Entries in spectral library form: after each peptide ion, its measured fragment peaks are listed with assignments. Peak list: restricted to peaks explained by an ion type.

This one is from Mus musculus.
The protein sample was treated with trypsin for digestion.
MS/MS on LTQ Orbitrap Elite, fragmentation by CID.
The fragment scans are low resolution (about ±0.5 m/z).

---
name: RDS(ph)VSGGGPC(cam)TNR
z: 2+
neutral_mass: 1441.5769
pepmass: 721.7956
peakList:
- [341.11, 14, "b3-H3PO4"]
- [440.18, 37, "b4-H3PO4"]
- [664.01, 102, "b6-H2O"]
- [672.95, 999, "prec-H3PO4^2"]
- [698.37, 26, "b8-H3PO4"]
- [699.54, 12, "b8-H3PO4+i"]
- [704.34, 41, "y6"]
- [705.34, 20, "y6+i"]
- [712.50, 91, "prec-H2O^2"]
- [905.30, 28, "y9"]
- [906.24, 16, "y9+i"]
- [1004.38, 23, "y10"]
Estimated confidence: 98%

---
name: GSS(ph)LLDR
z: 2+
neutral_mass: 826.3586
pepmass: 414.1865
peakList:
- [144.99, 42, "b2"]
- [175.03, 72, "y1"]
- [290.07, 319, "y2"]
- [293.22, 838, "y5-H3PO4^2"]
- [311.98, 117, "b3"]
- [327.09, 512, "b4-H3PO4"]
- [364.97, 665, "prec-H3PO4^2"]
- [403.18, 681, "y3"]
- [404.27, 198, "y3+i"]
- [405.25, 999, "prec-H2O^2"]
- [407.16, 171, "b4-H2O"]
- [408.13, 39, "b4-H2O+i"]
- [425.10, 39, "b4"]
- [440.10, 97, "b5-H3PO4"]
- [516.31, 157, "y4"]
- [517.23, 51, "y4+i"]
- [538.17, 137, "b5"]
- [539.10, 50, "b5+i"]
- [585.25, 104, "y5-H3PO4"]
- [586.30, 46, "y5-H3PO4+i"]
- [653.22, 80, "b6"]
- [654.21, 23, "b6+i"]
- [683.28, 163, "y5"]
- [684.25, 69, "y5+i"]
Estimated confidence: 95%